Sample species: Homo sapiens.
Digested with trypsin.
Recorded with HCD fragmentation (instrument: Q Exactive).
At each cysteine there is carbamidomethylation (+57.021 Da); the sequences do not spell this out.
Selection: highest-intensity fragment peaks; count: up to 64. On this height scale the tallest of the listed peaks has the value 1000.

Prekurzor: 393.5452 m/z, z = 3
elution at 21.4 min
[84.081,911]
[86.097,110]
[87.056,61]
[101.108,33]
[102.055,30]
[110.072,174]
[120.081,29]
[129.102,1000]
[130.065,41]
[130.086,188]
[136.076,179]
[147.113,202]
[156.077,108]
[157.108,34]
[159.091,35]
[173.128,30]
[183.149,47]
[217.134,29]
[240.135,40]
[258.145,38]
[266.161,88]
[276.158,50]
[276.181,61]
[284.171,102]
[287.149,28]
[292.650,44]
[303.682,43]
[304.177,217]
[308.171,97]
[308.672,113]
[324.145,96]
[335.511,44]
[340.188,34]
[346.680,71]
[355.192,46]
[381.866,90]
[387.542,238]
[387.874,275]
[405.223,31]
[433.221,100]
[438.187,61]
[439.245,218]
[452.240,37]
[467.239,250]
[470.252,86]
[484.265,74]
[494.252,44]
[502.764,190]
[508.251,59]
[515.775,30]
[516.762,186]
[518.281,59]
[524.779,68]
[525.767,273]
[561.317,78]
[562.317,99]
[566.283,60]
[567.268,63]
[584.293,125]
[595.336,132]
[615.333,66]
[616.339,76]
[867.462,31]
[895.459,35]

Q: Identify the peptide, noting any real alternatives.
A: {"RFYKNWHK": "confident, 99%"}

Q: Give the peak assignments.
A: immonium K-NH3 = 84.081, immonium N = 87.056, immonium K = 101.108, immonium H = 110.072, immonium F = 120.081, y1-H2O = 129.102, y1-NH3 = 130.086, immonium Y = 136.076, y1 = 147.113, immonium W = 159.091, y2-H2O = 266.161, a2 = 276.181, y2 = 284.171, b2-NH3 = 287.149, y4(2+) = 292.650, b2 = 304.177, int(WH) = 324.145, b5-NH3(2+) = 346.680, b5(2+) = 355.192, p-H2O(3+) = 387.542, p-NH3(3+) = 387.874, int(NWH) = 438.187, a3 = 439.245, y3-H2O = 452.240, b3 = 467.239, y3 = 470.252, b7-NH3(2+) = 508.251, b7(2+) = 516.762, y4-H2O = 566.283, y4-NH3 = 567.268, y4 = 584.293, b4 = 595.336, a6 = 867.462, b6 = 895.459
Looks chimeric with: RFEKPLEEK (3+), giving b3 = 433.221, y4 = 518.281, b4 = 561.317, y5 = 615.333